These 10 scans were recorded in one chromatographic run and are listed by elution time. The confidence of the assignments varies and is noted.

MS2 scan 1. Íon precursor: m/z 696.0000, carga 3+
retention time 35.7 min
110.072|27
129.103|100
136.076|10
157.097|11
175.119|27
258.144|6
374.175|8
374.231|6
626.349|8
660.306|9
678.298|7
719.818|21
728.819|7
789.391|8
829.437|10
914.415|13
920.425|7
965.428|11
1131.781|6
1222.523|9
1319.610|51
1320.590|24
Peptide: GVTSNAVHPGNMMYSNIHR selected as M+1 98%
Peak identities: imm. H = 110.07 | a2 = 129.10 | imm. Y = 136.08 | b2 = 157.10 | y1 = 175.12 | b3 = 258.14 | y5 = 626.35 | y11(2+) = 660.31 | y12-18(2+) = 719.82 | y12(2+) = 728.82 | y6 = 789.39 | y16(2+) = 914.42 | y7 = 920.43 | y10 = 1222.52 | y11 = 1319.61

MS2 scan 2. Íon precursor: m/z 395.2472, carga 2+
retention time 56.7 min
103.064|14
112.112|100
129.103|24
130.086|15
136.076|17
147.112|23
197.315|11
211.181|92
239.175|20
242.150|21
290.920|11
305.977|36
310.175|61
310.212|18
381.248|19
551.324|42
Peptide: (+26.02)-VLAAVYK 90%
Peak identities: y1-18 = 129.10 | y1-17 = 130.09 | imm. Y = 136.08 | y1 = 147.11 | a2 = 211.18 | b2 = 239.18 | AAV internal = 242.15 | y2 = 310.18 | b3 = 310.21 | b4 = 381.25

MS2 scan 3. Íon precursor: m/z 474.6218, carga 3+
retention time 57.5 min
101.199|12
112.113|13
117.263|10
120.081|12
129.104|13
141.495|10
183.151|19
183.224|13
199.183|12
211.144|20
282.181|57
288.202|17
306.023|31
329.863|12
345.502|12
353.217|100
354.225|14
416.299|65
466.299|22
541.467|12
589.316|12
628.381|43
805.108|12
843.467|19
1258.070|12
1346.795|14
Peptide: (+26.02)-IAAAILNTPDLRK 90%
Peak identities: a1 = 112.11 | a2 = 183.15 | b2 = 211.14 | b3 = 282.18 | b4 = 353.22 | y3 = 416.30 | b5 = 466.30 | y5 = 628.38 | y7 = 843.47

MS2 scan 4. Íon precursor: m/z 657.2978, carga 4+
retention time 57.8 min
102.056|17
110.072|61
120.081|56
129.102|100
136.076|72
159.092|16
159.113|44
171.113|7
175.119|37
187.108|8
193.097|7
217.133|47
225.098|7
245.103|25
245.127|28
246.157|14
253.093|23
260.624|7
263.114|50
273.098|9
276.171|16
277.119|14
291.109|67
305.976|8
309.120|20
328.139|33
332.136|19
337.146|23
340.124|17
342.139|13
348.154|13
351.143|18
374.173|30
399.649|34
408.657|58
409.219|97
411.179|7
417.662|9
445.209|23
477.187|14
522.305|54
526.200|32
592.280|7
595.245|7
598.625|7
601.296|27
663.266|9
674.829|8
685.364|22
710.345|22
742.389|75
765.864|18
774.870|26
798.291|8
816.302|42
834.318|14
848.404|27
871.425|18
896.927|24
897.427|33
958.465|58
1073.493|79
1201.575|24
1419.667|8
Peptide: (+42.01)-EHWSHDPFEAFKDSEGYIYAR 80%
Peak identities: imm. E = 102.06 | imm. H = 110.07 | imm. F = 120.08 | imm. Y = 136.08 | imm. W = 159.09 | y1 = 175.12 | PF-28 internal = 217.13 | SH internal = 225.10 | PF internal = 245.13 | y2 = 246.16 | HD internal = 253.09 | FK internal = 276.17 | FE internal = 277.12 | b2-18 = 291.11 | b2 = 309.12 | SHD internal = 340.12 | FEA internal = 348.15 | b5-18(2+) = 351.14 | PFE internal = 374.17 | b6-18(2+) = 408.66 | y3 = 409.22 | HWS internal = 411.18 | b6(2+) = 417.66 | PFEA internal = 445.21 | b3-18 = 477.19 | y4 = 522.31 | WSHD internal = 526.20 | PFEAF internal = 592.28 | b9-18(2+) = 595.25 | y10(2+) = 601.30 | y11(2+) = 674.83 | y5 = 685.36 | y12(2+) = 710.35 | y6 = 742.39 | y13-18(2+) = 765.86 | y13(2+) = 774.87 | b6-18 = 816.30 | b6 = 834.32 | y14(2+) = 848.40 | y7 = 871.43 | y15(2+) = 896.93 | y15(2+) iso1 = 897.43 | y8 = 958.47 | y9 = 1073.49 | y10 = 1201.58 | y12 = 1419.67

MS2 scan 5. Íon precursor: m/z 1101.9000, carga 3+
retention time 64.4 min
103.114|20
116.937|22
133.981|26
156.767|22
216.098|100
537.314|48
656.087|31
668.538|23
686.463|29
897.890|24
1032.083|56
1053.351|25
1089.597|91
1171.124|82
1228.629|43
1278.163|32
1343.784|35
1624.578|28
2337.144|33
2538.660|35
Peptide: SQIQEYVDYN(+0.98)GGAGVQHIALKTEDIITAIR 90%
Peak identities: b2 = 216.10 | y6 = 686.46 | y20(2+) = 1032.08 | y21(2+) = 1089.60 | y22(2+) = 1171.12 | y23(2+) = 1228.63 | y24(2+) = 1278.16 | y12 = 1343.78

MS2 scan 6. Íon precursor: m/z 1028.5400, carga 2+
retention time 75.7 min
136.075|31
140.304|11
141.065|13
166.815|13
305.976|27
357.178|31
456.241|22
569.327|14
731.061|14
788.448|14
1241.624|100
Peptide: (+42.01)-NTVVLFVPQQEAWVVER 40%
Peak identities: b3 = 357.18 | b4 = 456.24 | b5 = 569.33 | y10 = 1241.62

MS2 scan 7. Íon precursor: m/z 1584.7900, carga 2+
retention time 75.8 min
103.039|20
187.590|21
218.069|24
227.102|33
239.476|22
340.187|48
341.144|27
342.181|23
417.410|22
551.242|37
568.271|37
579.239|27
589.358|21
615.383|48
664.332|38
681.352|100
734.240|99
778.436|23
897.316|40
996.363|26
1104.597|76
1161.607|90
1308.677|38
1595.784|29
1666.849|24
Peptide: INNPELLGQYMIDAGTEFGPGTAYGNALIK selected as M+1 85% / INNPELLGQ(+0.98)YMIDAGTEFGPGTAYGNALIK 5%
Deamidation and a 13C precursor both add about 1 Da.
Peak identities (best match): PE internal = 227.10 | PEL internal = 340.19 | NPE internal = 341.14 | b3 = 342.18 | b5-17 = 551.24 | b5 = 568.27 | y6 = 615.38 | b6-17 = 664.33 | b6 = 681.35 | y7 = 778.44 | y11 = 1104.60 | y12 = 1161.61 | y13 = 1308.68 | y16 = 1595.78 | y17 = 1666.85

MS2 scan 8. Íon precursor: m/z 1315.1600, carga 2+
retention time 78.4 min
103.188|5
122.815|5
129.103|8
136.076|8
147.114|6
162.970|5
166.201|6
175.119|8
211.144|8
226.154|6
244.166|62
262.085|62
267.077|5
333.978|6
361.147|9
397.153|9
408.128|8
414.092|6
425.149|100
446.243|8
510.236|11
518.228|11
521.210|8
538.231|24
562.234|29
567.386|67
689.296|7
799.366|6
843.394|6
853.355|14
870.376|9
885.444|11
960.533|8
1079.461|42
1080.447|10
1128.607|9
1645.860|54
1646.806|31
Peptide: M(+15.99)NYIGQFLPGYEAPAFMDPLLPK selected as M+1 90%
Peak identities: y1-18 = 129.10 | imm. Y = 136.08 | y1 = 147.11 | LP internal = 211.14 | y2-18 = 226.15 | y2 = 244.17 | b2 = 262.09 | a3 = 397.15 | b3-17 = 408.13 | b3 = 425.15 | IGQF internal = 446.24 | a4 = 510.24 | PGYEA internal = 518.23 | b4-17 = 521.21 | b4 = 538.23 | PAFMD internal = 562.23 | y5 = 567.39 | b7-17 = 853.36 | b7 = 870.38 | y8 = 960.53 | y10 = 1128.61 | y15 = 1645.86

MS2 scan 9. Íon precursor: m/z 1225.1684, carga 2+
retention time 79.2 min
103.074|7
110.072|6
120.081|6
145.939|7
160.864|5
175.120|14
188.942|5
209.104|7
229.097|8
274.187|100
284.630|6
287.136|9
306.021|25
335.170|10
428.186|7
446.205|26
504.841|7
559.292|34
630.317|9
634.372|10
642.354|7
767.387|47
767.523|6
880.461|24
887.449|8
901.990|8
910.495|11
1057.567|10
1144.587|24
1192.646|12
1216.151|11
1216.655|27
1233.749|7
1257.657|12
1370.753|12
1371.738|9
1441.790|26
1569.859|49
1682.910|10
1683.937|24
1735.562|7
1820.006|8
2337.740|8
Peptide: (+42.01)-FGAQLAHIQALISGIEAQLGDVR 85%
Peak identities: imm. H = 110.07 | imm. F = 120.08 | y1 = 175.12 | AH internal = 209.10 | b2-18 = 229.10 | y2 = 274.19 | b4-18 = 428.19 | b4 = 446.21 | b5 = 559.29 | b6 = 630.32 | b7 = 767.39 | b8 = 880.46 | y8 = 887.45 | y17-17(2+) = 901.99 | y17(2+) = 910.50 | y10 = 1057.57 | y11 = 1144.59 | b11 = 1192.65 | precursor-18(2+) = 1216.15 | precursor-17(2+) = 1216.66 | y12 = 1257.66 | y13 = 1370.75 | y14 = 1441.79 | y15 = 1569.86 | y16 = 1682.91 | y17 = 1820.01

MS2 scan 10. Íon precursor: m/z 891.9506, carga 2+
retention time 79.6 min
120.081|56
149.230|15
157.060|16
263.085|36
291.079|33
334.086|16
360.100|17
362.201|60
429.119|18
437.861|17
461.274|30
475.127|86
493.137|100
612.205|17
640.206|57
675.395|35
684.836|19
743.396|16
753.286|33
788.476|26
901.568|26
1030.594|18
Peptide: C(+39.99)FSDFIELLTLVSQK 75%
Peak identities: imm. F = 120.08 | a2 = 263.09 | b2 = 291.08 | b3-18 = 360.10 | y3 = 362.20 | y4 = 461.27 | b4-18 = 475.13 | b4 = 493.14 | a5 = 612.21 | b5 = 640.21 | y6 = 675.40 | b6 = 753.29 | y7 = 788.48 | y8 = 901.57 | y9 = 1030.59

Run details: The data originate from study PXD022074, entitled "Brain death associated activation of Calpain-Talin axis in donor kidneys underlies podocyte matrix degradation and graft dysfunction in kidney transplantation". The origin of the sample is Homo sapiens. Sample details: run type: fraction series; material: kidney cortex biopsy, pooled; fraction: gel slice 15. Protease for the digest: trypsin. Spectrometer: Q Exactive HF.